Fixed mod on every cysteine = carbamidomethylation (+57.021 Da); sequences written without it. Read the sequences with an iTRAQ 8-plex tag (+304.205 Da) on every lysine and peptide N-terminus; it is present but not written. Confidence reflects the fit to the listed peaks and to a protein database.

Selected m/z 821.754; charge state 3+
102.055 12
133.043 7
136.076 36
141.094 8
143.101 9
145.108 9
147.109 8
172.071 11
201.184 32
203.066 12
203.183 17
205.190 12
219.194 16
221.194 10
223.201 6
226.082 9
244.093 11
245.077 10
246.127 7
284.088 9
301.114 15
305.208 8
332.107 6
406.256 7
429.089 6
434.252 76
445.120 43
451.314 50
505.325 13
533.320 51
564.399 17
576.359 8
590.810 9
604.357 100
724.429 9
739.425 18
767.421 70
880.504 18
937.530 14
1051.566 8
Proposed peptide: EVAYLGNEVSDEECLK (99%)
Modifications: only the fixed ones | Bonds covered: 10 of 15 | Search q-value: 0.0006 | Protein: N-acylneuraminate cytidylyltransferase (Cmas, P69060) | Location: 365-380
Ions assigned:
102.055 → E immonium
133.043 → C(cam) immonium
136.076 → Y immonium
172.071 → int(GN)
203.066 → int(SD)
226.082 → int(NE-H2O)
244.093 → int(NE)
245.077 → int(DE)
301.114 → int(GNE)
305.208 → intact tag
332.107 → int(SDE)
406.256 → a1
434.252 → b1
451.314 → y1
505.325 → a2
533.320 → b2
564.399 → y2
576.359 → a3
604.357 → b3
724.429 → y3
739.425 → a4
767.421 → b4
880.504 → b5
937.530 → b6
1051.566 → b7

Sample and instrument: The biological material was derived from Rattus rattus. Protein cleavage by trypsin. Setup: LTQ Orbitrap Velos, HCD.